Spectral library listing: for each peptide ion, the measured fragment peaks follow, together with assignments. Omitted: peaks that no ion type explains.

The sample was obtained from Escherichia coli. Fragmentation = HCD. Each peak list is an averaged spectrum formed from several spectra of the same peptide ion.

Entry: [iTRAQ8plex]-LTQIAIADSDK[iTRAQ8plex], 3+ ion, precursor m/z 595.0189
<peaks>
[952.519] 7 "y6"
[839.440] 23 "y5"
[831.523] 48 "b5"
[768.405] 21 "y4"
[760.487] 29 "b4"
[653.376] 23 "y3"
[648.395] 33 "b3+i"
[647.402] 100 "b3"
[629.394] 14 "b3-H2O"
[566.343] 14 "y2"
[519.347] 15 "b2"
[501.333] 20 "b2-H2O"
[451.316] 56 "y1"
[418.295] 43 "b1"
[305.210] 40 "intact tag"
[101.072] 26 "imm. Q"
</peaks>
P(correct): 99%

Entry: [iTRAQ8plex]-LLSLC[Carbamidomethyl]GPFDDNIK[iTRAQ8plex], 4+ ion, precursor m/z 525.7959
<peaks>
[948.555] 8 "b6"
[793.469] 3 "y4"
[731.496] 7 "b4"
[713.488] 7 "b4-H2O"
[678.443] 5 "y3"
[618.415] 26 "b3"
[600.404] 38 "b3-H2O"
[564.404] 10 "y2"
[531.383] 28 "b2"
[503.384] 3 "a2"
[475.188] 8 "int PFDD"
[451.319] 100 "y1"
[418.297] 64 "b1"
[417.178] 6 "int GPFD"
[390.301] 9 "a1"
[360.157] 12 "int PFD"
[315.114] 5 "int C[Carbamidomethyl]GP"
[305.211] 22 "intact tag"
[245.130] 6 "int PF"
[218.061] 5 "int C[Carbamidomethyl]G"
[217.135] 21 "int PF-CO"
[201.125] 3 "int LS"
[183.114] 7 "int LS-H2O"
[173.130] 8 "int LS-CO"
[155.083] 18 "int GP"
[133.044] 22 "imm. C(cam)"
[127.088] 17 "int GP-CO"
</peaks>
P(correct): 99%